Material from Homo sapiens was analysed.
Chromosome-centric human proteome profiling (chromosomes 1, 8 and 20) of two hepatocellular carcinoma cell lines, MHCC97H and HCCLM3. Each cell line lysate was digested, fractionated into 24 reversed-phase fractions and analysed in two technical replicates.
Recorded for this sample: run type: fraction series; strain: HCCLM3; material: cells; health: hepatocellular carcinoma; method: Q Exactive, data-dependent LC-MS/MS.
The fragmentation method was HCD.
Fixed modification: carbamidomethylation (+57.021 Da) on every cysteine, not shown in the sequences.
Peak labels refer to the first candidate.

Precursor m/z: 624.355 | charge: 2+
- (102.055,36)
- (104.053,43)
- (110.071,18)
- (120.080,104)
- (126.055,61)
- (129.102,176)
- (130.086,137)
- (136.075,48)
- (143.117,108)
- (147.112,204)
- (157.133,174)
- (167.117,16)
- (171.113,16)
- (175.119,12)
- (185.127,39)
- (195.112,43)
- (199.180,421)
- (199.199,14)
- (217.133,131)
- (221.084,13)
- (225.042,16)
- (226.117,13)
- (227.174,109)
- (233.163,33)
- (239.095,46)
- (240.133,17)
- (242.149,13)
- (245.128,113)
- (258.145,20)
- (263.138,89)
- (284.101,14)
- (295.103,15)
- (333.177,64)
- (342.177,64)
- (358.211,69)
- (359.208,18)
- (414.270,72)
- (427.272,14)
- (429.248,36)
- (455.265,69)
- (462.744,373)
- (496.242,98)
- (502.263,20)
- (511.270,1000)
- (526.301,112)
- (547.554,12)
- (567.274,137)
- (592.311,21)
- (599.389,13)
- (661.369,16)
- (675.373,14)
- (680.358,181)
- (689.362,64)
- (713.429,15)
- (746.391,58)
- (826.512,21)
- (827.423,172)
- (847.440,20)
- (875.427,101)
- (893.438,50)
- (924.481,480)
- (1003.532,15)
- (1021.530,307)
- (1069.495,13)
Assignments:
147.112,y1 +K
333.177,y3 +GE
496.242,y4 +Y
567.274,y5 +A
680.358,y6 +L
827.423,y7 +F
924.481,y8 +P
462.744,y8++
1021.530,y9 +P
511.270,y9++
227.174,b2 +II
129.102,y1-H2O
130.086,y1-NH3
258.145,y2-H2O
1003.532,y9-H2O
502.263,y9-H2O++
199.180,a2
157.133,int LA-CO
167.117,int PP-CO
185.127,int LA
195.112,int PP
217.133,int PF-CO
245.128,int PF
358.211,int PFL
429.248,int PFLA
455.265,int IPPF
526.301,int PPFLA
592.311,int PFLAY
689.362,int PPFLAY
102.055,imm(E)
120.080,imm(F)
136.075,imm(Y)
Candidate: IIPPFLAYGEK
Conf.: 99%
Modifications: none
Molecular formula: C62H94N12O15
Monoisotopic mass: 1246.6962 Da
Backbone bonds with an ion: 8 of 10
Species: Homo sapiens
Precursor neutral mass: 1246.695 Da
Order taken from the database: G9-E10